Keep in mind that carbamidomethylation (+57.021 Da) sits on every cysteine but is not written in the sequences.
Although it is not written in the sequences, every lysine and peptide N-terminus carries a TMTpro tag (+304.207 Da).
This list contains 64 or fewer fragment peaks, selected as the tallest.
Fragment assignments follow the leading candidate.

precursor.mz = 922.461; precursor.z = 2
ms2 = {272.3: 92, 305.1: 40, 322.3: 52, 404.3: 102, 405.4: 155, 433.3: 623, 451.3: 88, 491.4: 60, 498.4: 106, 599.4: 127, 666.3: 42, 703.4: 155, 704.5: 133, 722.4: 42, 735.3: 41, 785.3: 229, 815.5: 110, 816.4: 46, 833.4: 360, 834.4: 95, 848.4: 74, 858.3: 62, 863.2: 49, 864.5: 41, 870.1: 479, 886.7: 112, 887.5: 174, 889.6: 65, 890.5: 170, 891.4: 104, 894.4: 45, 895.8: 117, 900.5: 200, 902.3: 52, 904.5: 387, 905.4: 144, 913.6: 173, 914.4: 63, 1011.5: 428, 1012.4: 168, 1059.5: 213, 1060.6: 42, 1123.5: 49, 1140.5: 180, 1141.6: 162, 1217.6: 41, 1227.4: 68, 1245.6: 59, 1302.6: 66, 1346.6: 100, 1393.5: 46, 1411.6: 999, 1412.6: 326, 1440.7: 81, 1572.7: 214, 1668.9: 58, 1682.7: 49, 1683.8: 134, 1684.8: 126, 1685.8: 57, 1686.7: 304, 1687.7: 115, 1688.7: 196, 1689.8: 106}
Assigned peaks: 272.3: y2, 498.4: y4, 785.3: y6, 1011.5: y8, 1140.5: y9, 1411.6: y12, 433.3: b1, 833.4: b5, 1059.5: b7, 1245.6: b8, 1346.6: b9, 1572.7: b11, 1123.5: y9-NH3, 1393.5: y12-H2O, 815.5: b5-H2O, 405.4: a1, 1217.6: a8, 599.4: y5 or b3-H2O, 913.6: p-H2O^2+, 834.4: b5 13C, 1012.4: y8 13C, 1060.6: b7 13C, 1141.6: y9 13C, 1412.6: y12 13C
Top candidate: QPSSEPEWTPEPR
Est. probability: 99%
Molecular formula: C75[13C]7H123N19[15N]2O27 | Monoisotopic mass: 1842.9073 Da | Matched intensity: 53% | From protein: Protein PRRC2B (PRRC2B, Q5JSZ5) | Position in protein: 911-923 | Species: Homo sapiens

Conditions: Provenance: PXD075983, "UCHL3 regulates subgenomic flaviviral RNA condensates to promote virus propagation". Source organism: Homo sapiens. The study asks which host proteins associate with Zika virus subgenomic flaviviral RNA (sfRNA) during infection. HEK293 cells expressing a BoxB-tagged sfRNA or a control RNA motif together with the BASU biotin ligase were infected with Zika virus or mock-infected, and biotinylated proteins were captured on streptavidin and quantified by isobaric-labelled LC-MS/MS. Conditions of this sample: strain: HEK293; material: streptavidin pulldown of cell lysate; extract: biotinylated proteins (BASU proximity labelling, streptavidin enrichment); mixed conditions: ZIKV sfRNA-BoxB or control RNA motif, Zika virus or mock infection. Peptides were generated by digestion with trypsin. Acquired on Q Exactive HF with CID. The fragment scans are low resolution (about ±0.5 m/z).